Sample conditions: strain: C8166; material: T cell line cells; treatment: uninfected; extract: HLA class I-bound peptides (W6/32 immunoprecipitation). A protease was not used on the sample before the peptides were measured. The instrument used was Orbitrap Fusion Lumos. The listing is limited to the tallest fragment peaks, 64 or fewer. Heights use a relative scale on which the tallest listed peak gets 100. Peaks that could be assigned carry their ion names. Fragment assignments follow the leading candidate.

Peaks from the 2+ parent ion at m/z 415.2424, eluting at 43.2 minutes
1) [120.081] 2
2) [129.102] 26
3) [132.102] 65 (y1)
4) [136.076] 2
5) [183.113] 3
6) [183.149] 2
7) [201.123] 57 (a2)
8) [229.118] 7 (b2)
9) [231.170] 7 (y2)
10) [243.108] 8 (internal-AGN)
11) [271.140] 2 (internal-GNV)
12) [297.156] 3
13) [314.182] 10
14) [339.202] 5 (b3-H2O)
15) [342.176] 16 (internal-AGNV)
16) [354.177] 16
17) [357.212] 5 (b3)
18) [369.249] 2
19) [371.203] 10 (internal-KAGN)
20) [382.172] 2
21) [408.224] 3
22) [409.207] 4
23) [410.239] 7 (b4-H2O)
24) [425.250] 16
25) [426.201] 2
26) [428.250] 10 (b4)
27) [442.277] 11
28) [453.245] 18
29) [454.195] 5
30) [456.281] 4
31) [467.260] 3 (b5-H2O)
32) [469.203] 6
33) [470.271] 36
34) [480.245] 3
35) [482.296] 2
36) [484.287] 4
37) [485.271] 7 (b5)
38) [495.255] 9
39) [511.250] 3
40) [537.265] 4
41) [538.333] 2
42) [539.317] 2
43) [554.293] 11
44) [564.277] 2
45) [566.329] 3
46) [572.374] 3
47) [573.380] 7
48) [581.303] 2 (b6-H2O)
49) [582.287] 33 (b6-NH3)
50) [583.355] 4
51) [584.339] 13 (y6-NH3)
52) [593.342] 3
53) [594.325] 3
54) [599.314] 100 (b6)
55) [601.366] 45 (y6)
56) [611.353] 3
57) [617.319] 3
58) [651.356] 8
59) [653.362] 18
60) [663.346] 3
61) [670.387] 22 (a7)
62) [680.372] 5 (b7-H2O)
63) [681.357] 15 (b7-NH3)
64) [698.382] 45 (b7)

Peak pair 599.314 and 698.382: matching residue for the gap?
Between the peaks lies a gap of 99.068, matching valine (V), for which the residue mass is 99.068.

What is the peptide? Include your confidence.
- DLKAGNVL	0.99

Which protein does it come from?
Serine/threonine-protein kinase 10 (STK10, O94804), residues 157 to 164.

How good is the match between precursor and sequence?
Theoretical m/z = 415.2425, thus error = -0.3 ppm.

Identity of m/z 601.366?
That's y6 at m/z 601.366, in other words the last 6 residues (KAGNVL), charge 1+.

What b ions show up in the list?
b2, b3, b4, b5, b6 and b7.